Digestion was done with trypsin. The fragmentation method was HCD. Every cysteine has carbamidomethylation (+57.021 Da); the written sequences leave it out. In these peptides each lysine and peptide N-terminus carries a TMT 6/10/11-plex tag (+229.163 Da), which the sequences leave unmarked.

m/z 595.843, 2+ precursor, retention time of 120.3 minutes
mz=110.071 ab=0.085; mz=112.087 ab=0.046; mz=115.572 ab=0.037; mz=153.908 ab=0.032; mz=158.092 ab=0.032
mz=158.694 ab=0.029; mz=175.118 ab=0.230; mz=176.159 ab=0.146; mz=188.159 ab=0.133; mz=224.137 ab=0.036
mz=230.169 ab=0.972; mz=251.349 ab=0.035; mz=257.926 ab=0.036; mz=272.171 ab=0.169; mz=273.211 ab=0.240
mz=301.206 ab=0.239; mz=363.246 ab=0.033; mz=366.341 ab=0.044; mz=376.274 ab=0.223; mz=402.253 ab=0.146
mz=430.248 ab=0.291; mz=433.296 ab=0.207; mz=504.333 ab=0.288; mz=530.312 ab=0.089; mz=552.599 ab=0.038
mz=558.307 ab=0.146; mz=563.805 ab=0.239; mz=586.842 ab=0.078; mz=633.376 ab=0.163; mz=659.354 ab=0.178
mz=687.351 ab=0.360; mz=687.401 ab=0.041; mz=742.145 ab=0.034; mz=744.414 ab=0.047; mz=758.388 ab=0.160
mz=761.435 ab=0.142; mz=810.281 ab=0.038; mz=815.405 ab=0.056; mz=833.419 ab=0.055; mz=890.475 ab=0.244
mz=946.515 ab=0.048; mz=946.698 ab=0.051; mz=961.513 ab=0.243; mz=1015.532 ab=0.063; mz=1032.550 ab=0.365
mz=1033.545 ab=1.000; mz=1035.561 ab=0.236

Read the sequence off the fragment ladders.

Given a precursor m/z of 595.843 and a charge of 2+, the neutral mass equals 1189.671 Da.

y ions in order from the C-terminus, measured from water plus a proton (19.018):
y1 376.274: +357.256 = K(+229.16)
y2 433.296: +57.022 = G
y3 504.333: +71.037 = A
y4 633.376: +129.043 = E
y5 761.435: +128.059 = Q
y6 890.475: +129.040 = E
Beyond the last y ion, up to the whole peptide (MH+): 300.20 = A with the terminal +229.16

With a proton (1.007) as the starting point, the b ladder from the N-terminus reads:
b1 301.206: +300.199 = A with the terminal +229.16
b2 430.248: +129.042 = E
b3 558.307: +128.059 = Q
b4 687.351: +129.044 = E
b5 758.388: +71.037 = A
b6 815.405: +57.017 = G
From the last b ion to the whole peptide (MH+ - H2O): 357.26 = K(+229.16)

Answer: the peptide is AEQEAGK, with calculated mass 1189.671 Da.

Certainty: secure
Fragment matches:
230.169	tag ion
687.351	b4
430.248	b2
504.333	y3
890.475	y6
273.211	a1
301.206	b1
376.274	y1
433.296	y2
659.354	a4
633.376	y4
758.388	b5
402.253	a2
558.307	b3
761.435	y5
530.312	a3
815.405	b6
744.414	y5-NH3